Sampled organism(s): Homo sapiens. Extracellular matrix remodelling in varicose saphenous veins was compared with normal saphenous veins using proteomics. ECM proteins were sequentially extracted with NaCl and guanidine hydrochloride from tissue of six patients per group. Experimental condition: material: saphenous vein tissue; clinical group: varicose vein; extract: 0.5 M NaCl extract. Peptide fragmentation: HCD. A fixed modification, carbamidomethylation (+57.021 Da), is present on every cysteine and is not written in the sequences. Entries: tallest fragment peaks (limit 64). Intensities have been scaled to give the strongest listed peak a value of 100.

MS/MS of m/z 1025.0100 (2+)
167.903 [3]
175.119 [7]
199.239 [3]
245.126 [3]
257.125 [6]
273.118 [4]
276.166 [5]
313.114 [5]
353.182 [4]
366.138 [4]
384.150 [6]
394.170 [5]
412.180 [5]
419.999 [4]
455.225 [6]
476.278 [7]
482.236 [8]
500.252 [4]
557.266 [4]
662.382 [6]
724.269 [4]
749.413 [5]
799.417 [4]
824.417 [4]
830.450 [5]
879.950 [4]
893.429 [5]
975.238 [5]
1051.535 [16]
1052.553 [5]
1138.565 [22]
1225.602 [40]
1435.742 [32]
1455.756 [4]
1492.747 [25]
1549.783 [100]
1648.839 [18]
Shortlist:
- GSGAQVGGPISSGSSASSVTVTR [99%]
Modified residues: none
Formula: C82H141N27O34
Calculated monoisotopic mass: 2048.0134 Da
Error: -3.9 ppm
Matched intensity: 83%
Bond coverage: 13 of 22
Protein: Prelamin-A/C (LMNA, P02545)
Protein positions: 602-624
Taxon: Homo sapiens
Observed mass: 2048.005 Da
Residues the ladder does not order: G1-A4, P9-I10, G13-A16, S18-V19, T20-V21
Annotation: 175.119 = y1; 245.126 = a4; 257.125 = int. GAQ; 273.118 = b4; 276.166 = y2; 384.150 = b5-NH3; 476.278 = y4; 482.236 = b6-H2O; 500.252 = b6; 557.266 = b7; 662.382 = y6; 749.413 = y7; 824.417 = b10; 879.950 = y19-H2O²⁺; 1051.535 = y11; 1138.565 = y12; 1225.602 = y13; 1435.742 = y15; 1492.747 = y16; 1549.783 = y17; 1648.839 = y18